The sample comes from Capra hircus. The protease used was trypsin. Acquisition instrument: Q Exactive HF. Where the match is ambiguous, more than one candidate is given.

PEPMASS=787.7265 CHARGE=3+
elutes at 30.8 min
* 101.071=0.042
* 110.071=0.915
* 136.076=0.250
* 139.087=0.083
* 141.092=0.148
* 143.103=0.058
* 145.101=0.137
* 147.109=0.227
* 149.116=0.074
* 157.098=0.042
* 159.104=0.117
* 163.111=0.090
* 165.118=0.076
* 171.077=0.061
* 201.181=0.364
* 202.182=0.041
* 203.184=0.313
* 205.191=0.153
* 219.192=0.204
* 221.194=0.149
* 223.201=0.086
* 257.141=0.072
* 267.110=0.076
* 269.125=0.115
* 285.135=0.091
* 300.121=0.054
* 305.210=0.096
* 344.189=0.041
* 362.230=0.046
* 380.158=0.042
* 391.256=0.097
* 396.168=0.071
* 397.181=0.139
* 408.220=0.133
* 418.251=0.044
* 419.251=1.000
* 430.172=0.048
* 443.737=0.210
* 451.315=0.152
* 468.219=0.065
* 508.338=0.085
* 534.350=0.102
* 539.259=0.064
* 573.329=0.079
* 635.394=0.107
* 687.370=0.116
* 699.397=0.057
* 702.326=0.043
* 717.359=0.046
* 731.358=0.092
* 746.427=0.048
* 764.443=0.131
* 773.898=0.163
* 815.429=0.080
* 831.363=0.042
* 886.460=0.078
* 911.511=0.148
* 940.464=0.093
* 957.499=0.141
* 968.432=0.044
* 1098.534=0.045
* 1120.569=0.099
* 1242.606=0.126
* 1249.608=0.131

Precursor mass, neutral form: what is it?
2360.158 Da, from (m/z − 1.00728) × 3.

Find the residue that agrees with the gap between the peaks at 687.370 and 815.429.
Gap: 128.059 | Match: glutamine (Q) | Residue mass: 128.059

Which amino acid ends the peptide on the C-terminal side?
The residue is lysine (K).

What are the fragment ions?
451.315 [y1] | 699.397 [y3] | 419.251 [b1] | 573.329 [b3] | 687.370 [b4] | 815.429 [b5] | 886.460 [b6] | 957.499 [b7] | 1120.569 [b8] | 1249.608 [b9] | 534.350 [y2-CH4SO] | 764.443 [y4-CH4SO] | 911.511 [y5-CH4SO] | 940.464 [b7-NH3] | 391.256 [a1] | 269.125 [int PGN] | 397.181 [int PGNQ] | 430.172 [int YEH] | 468.219 [int PGNQA] | 101.071 [immonium Q] | 110.071 [immonium H] | 136.076 [immonium Y] | 305.210 [intact tag]

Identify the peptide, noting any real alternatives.
1) [+304.2054]-NPGNQAAYEHFETM[+15.9949]K[+304.2054], 99%

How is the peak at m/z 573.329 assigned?
The identity of the m/z 573.329 peak is b3: the first 3 residues (NPG), charge 1+.

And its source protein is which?
Vinculin (VCL, A0A452DLF4), residues 685 to 699; it is shared, with other genes numbering 4.

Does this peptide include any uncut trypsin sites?
No missed sites.

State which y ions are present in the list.
y1 and y3.